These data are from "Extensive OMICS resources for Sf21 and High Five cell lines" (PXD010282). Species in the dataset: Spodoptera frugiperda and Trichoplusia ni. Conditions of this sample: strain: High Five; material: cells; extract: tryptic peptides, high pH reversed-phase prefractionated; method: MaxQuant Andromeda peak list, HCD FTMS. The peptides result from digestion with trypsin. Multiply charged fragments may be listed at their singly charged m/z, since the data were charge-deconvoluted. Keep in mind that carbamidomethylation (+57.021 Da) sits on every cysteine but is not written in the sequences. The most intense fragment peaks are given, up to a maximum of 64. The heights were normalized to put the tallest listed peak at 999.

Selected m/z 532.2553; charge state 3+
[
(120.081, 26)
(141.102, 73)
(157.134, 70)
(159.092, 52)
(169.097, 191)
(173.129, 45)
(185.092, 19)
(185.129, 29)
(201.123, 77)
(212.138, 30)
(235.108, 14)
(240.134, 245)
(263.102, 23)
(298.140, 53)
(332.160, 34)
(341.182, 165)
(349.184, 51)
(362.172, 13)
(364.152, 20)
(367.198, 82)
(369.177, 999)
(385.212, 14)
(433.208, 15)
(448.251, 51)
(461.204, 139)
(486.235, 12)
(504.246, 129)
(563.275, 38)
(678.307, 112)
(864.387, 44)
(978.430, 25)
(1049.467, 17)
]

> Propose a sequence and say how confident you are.
AIFDVANWN[Deamidated]DVSSR
Estimated probability: 99%

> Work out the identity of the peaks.
- 120.081: imm(F)
- 157.134: a2
- 159.092: imm(W)
- 185.129: b2
- 332.160: y3-NH3
- 349.184: y3
- 448.251: y4
- 563.275: y5
- 678.307: y6
- 864.387: y7
- 978.430: y8
- 1049.467: y9

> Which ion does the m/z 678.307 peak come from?
That peak, m/z 678.307, is y6: the last 6 residues (NDVSSR), charge 1+.

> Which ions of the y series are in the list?
y3, y4, y5, y6, y7, y8 and y9.

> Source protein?
Superoxide dismutase (LOC113508859, A0A7E5X3N0, Trichoplusia ni), residues 195 to 208.

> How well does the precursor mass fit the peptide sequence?
The m/z calculates to 532.2547, so the error is +1.1 ppm.